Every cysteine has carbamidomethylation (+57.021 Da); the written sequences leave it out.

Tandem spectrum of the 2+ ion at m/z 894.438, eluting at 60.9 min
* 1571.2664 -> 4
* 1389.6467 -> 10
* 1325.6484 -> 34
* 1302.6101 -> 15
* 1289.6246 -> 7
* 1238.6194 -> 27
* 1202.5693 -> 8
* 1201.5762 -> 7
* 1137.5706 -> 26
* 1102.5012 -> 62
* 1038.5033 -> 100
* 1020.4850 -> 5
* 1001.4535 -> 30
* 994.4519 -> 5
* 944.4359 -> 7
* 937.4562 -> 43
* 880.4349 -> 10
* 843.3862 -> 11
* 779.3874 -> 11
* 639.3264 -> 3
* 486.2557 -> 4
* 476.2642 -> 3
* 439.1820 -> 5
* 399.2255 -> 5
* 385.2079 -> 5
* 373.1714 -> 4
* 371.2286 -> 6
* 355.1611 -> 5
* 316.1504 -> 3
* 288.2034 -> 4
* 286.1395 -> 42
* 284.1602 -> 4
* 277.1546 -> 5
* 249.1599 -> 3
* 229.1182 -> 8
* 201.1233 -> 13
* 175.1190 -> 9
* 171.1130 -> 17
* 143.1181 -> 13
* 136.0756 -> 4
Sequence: GLDLSTVTGTGM[Oxidation]YGMIR (99%)
Molecular formula: C75H126N20O26S2 | Share of listed intensity explained: 91% | Measured neutral mass: 1786.861 Da | Residues the ladder does not order: G1-L2, G11-M12, G14-M15
Fragment ions:
* 1571.2664 -> 4 <?>
* 1389.6467 -> 10 <y13>
* 1325.6484 -> 34 <y13-CH4SO>
* 1302.6101 -> 15 <y12>
* 1289.6246 -> 7 <?>
* 1238.6194 -> 27 <y12-CH4SO>
* 1202.5693 -> 8 <y11+i>
* 1201.5762 -> 7 <y11>
* 1137.5706 -> 26 <y11-CH4SO>
* 1102.5012 -> 62 <y10>
* 1038.5033 -> 100 <y10-CH4SO>
* 1020.4850 -> 5 <?>
* 1001.4535 -> 30 <y9>
* 994.4519 -> 5 <?>
* 944.4359 -> 7 <y8>
* 937.4562 -> 43 <y9-CH4SO>
* 880.4349 -> 10 <y8-CH4SO>
* 843.3862 -> 11 <y7>
* 779.3874 -> 11 <y7-CH4SO>
* 639.3264 -> 3 <y5>
* 486.2557 -> 4 <b5>
* 476.2642 -> 3 <y4>
* 439.1820 -> 5 <?>
* 399.2255 -> 5 <b4>
* 385.2079 -> 5 <?>
* 373.1714 -> 4 <?>
* 371.2286 -> 6 <a4>
* 355.1611 -> 5 <?>
* 316.1504 -> 3 <internal-DLS>
* 288.2034 -> 4 <y2>
* 286.1395 -> 42 <b3>
* 284.1602 -> 4 <?>
* 277.1546 -> 5 <?>
* 249.1599 -> 3 <?>
* 229.1182 -> 8 <internal-LD>
* 201.1233 -> 13 <internal-LS>
* 175.1190 -> 9 <y1>
* 171.1130 -> 17 <b2>
* 143.1181 -> 13 <a2>
* 136.0756 -> 4 <Y immonium>

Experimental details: Sample source (organism): Schistosoma mansoni. Experimental condition: material: esophageal fragment; time: adult, 45 days after mouse infection. Digestion enzyme: trypsin.